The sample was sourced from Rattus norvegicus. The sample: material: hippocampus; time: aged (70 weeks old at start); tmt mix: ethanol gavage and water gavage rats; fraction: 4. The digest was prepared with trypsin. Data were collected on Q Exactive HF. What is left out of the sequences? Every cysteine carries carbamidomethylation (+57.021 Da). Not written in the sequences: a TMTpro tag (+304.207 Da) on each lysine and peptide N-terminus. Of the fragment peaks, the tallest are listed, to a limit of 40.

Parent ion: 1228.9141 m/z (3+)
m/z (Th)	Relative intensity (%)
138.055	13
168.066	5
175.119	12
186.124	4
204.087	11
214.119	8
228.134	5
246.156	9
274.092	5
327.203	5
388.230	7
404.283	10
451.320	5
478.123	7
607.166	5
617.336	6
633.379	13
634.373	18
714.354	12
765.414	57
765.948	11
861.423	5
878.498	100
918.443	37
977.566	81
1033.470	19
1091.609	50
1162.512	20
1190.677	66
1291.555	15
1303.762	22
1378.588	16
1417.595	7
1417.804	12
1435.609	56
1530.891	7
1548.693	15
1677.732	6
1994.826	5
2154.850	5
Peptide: VTEMLVNVLNICSDDELGSEEDGFD(-18.01)GATAAAR (good)
Calculated monoisotopic mass: 3683.7256 Da
Error: -1.4 ppm
Bond coverage: 25 of 31
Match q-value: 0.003
Protein match: Protein phosphatase 3 catalytic subunit alpha (Ppp3ca, P63329)
Organism: Rattus norvegicus
Order not shown by the fragments: T2-E3, S13-D15, G26-T28
Fragment annotation: 175.119 y1, 186.124 internal VN-28, 214.119 internal VN, 228.134 internal LN, 246.156 y2, 327.203 internal LVN, 388.230 y4, 404.283 b1, 478.123 internal CSDD, 617.336 y7, 634.373 b3, 714.354 y8, 765.414 b4, 861.423 y9, 878.498 b5, 918.443 y10, 977.566 b6, 1033.470 y11, 1091.609 b7, 1162.512 y12, 1190.677 b8, 1291.555 y13, 1303.762 b9, 1378.588 y14, 1417.595 y15-18, 1417.804 b10, 1435.609 y15, 1530.891 b11, 1548.693 y16, 1677.732 y17, 1994.826 y20, 2154.850 y21